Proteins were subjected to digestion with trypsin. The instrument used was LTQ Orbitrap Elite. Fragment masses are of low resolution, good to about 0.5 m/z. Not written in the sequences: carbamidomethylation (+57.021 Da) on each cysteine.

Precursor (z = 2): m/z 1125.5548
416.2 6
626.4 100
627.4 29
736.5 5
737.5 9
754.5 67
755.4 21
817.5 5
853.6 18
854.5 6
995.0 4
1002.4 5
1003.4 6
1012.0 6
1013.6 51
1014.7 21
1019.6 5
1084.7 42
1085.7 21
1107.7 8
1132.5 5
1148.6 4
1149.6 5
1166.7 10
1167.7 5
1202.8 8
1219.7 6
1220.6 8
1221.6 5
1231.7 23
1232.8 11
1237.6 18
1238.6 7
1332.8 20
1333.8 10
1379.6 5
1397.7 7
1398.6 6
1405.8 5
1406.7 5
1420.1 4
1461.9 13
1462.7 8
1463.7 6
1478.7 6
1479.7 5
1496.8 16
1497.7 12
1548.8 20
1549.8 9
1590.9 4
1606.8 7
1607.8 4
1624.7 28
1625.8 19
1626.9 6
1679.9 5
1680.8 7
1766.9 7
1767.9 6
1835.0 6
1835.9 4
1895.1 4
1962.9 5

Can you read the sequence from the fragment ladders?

Neutral mass 2249.095 Da (precursor m/z 1125.5548, 2+).

y ladder, starting at 19.018 for water plus a proton, read from the C-terminus:
y? 416.2: +397.2 = unidentified residues
y? 626.4: +210.2 = a gap, perhaps L/I + P
y? 754.5: +128.1 = K/Q
y? 853.6: +99.1 = V
y? 1013.6: +160.0 = C(+57.02)
y? 1084.7: +71.1 = A
y? 1231.7: +147.0 = F
y? 1332.8: +101.1 = T
y? 1461.9: +129.1 = E
y? 1548.8: +86.9 = S
y? 1679.9: +131.1 = M
y? 1766.9: +87.0 = S
y? 1895.1: +128.2 = K/Q
How far from the last y ion to MH+? 355.0 = unidentified residues

b ions, from the N-terminus, starting at a proton (1.007):
b? 1019.6: +1018.6 = unidentified residues
b? 1166.7: +147.1 = F
b? 1237.6: +70.9 = A
b? 1397.7: +160.1 = C(+57.02)
b? 1496.8: +99.1 = V
b? 1624.7: +127.9 = K/Q
b? 1835.0: +210.3 = a gap, perhaps L/I + P
b? 1962.9: +127.9 = K/Q
Final b -> MH+ less water: 269.2 = a gap, perhaps L/I + R

These singly charged ions give only part of the sequence: <355.0>(K/Q)SMSETFACV(K/Q)<210.3>(K/Q)<269.2>.

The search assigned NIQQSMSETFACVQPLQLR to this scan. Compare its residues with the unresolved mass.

The gap of 355.0 is NIQ, calculated 355.186.
The gap of 210.3 is PL, calculated 210.137.
The gap of 269.2 is LR, calculated 269.185.
Its calculated mass is 2249.093 Da, and the precursor gives 2249.095.

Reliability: high
Marked peaks: y3 at 416.2; y5 at 626.4; y5 isotope at 627.4; y6-H2O at 736.5; y6-NH3 at 737.5; y6 at 754.5; y6 isotope at 755.4; y7 at 853.6; y7 isotope at 854.5; b9-NH3 at 1002.4; y17(2+) at 1012.0; y8 at 1013.6; y8 isotope at 1014.7; b9 at 1019.6; y9 at 1084.7; y9 isotope at 1085.7; b10-H2O at 1148.6; b10-NH3 at 1149.6; b10 at 1166.7; b10 isotope at 1167.7; b11-NH3 at 1220.6; b11-NH3 isotope at 1221.6; y10 at 1231.7; y10 isotope at 1232.8; b11 at 1237.6; b11 isotope at 1238.6; y11 at 1332.8; y11 isotope at 1333.8; b12-H2O at 1379.6; b12 at 1397.7; b12 isotope at 1398.6; y12 at 1461.9; y12 isotope at 1462.7; b13-H2O at 1478.7; b13 at 1496.8; b13 isotope at 1497.7; y13 at 1548.8; y13 isotope at 1549.8; b14-H2O at 1606.8; b14 at 1624.7; b14 isotope at 1625.8; y14 at 1679.9; y15 at 1766.9; y15 isotope at 1767.9; b16 at 1835.0; b16 isotope at 1835.9; y16 at 1895.1; b17 at 1962.9